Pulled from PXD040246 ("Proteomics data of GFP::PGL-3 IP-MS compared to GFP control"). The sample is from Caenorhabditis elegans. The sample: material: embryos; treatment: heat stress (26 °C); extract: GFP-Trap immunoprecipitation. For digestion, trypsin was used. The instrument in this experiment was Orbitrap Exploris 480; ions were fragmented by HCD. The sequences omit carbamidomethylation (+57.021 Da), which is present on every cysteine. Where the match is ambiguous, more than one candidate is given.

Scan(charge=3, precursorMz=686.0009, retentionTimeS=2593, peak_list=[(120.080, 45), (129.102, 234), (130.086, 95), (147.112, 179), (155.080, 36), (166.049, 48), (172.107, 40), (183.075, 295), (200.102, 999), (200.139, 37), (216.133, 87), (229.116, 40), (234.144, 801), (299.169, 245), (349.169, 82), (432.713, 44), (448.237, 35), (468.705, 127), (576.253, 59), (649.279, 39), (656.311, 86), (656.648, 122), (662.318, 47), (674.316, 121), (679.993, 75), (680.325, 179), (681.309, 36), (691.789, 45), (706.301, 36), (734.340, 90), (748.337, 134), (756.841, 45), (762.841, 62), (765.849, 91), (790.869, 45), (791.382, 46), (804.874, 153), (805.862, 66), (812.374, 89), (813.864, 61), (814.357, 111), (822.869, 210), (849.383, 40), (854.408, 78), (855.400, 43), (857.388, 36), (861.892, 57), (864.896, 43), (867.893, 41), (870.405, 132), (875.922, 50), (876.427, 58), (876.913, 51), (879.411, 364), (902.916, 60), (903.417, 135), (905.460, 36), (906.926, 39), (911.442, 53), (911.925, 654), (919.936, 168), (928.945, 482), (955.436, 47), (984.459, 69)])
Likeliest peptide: AQVLNGLSDTNSSGLLVDSK with a calcium ion in place of two protons (+37.947 Da) (unlocalised)
ID confidence: 0.40
Precursor neutral mass: 2054.981 Da
Peaks accounted for: 147.112 is y1; 234.144 is y2; 349.169 is y3; 448.237 is y4; 765.849 is y15^2; 822.869 is y16^2; 879.411 is y17^2; 928.945 is y18^2; 662.318 is y19^3; 200.102 is b2; 299.169 is b3; 129.102 is y1-H2O; 130.086 is y1-NH3; 216.133 is y2-H2O; 756.841 is y15-H2O^2; 813.864 is y16-H2O^2; 814.357 is y16-NH3^2; 870.405 is y17-H2O^2; 919.936 is y18-H2O^2; 984.459 is y19-NH3^2; 183.075 is b2-NH3; 172.107 is a2; 679.993 is prec-H2O^3; 680.325 is prec-NH3^3